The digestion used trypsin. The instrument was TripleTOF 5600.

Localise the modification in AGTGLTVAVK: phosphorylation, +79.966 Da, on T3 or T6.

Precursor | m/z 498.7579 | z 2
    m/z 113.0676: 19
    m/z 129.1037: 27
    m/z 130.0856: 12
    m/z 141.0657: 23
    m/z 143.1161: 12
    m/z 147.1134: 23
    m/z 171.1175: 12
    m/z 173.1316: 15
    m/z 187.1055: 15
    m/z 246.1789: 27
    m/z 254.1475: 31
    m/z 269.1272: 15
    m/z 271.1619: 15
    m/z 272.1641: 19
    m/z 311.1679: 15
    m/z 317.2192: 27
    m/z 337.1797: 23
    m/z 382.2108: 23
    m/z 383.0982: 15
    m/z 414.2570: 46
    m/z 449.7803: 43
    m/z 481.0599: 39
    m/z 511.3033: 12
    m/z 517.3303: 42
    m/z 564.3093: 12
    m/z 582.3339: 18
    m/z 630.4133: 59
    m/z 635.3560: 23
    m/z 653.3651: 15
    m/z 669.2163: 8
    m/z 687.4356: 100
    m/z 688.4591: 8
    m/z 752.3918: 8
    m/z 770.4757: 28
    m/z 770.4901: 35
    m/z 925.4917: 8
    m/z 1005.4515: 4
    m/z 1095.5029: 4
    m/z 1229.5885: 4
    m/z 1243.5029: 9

Answer: T3 (AGT[Phospho]GLTVAVK). For y5 at 517.3303, y6 at 630.4133 and y7 at 687.4356, T3 gives a match and placement on T6 gives none.

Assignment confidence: firm
Fragment ions: 687.44 y7, 630.41 y6, 414.26 y9-H3PO4 2+, 517.33 y5, 770.48 y8-H3PO4, 317.22 y3, 246.18 y2, 147.11 y1, 382.21 b5-H3PO4, 269.13 b4-H3PO4, 653.37 b8-H3PO4, 130.09 y1-NH3